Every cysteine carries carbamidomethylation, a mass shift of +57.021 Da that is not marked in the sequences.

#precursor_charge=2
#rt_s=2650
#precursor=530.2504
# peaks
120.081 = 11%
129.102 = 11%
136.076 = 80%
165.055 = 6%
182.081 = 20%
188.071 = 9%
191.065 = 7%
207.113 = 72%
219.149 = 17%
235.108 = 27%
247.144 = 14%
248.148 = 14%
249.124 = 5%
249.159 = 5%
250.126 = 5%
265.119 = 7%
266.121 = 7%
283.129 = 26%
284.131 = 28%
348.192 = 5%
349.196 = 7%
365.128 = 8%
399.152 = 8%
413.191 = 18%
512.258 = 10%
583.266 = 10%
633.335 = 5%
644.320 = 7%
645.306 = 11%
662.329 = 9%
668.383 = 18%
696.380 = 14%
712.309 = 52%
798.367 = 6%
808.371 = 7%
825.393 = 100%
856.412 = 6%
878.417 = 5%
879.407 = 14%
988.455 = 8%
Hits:
1. AYIERMNY	99%
Bonds covered: 6 of 7 | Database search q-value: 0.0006 | Termini: one end was not made by the enzyme | Residues the ladder does not order: M6-N7
Interpreted peaks:
  136.08 imm. Y
  182.08 y1
  207.11 a2
  235.11 b2
  348.19 b3
  583.27 y4
  633.34 b5
  712.31 y5
  808.37 y6-NH3
  825.39 y6
  878.42 b7
  988.46 y7

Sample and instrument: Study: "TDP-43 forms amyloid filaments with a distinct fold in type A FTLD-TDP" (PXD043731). The sample was sourced from Homo sapiens. Enzyme: chymotrypsin. The peptide ions were fragmented by HCD; the mass spectrometer was Orbitrap Eclipse.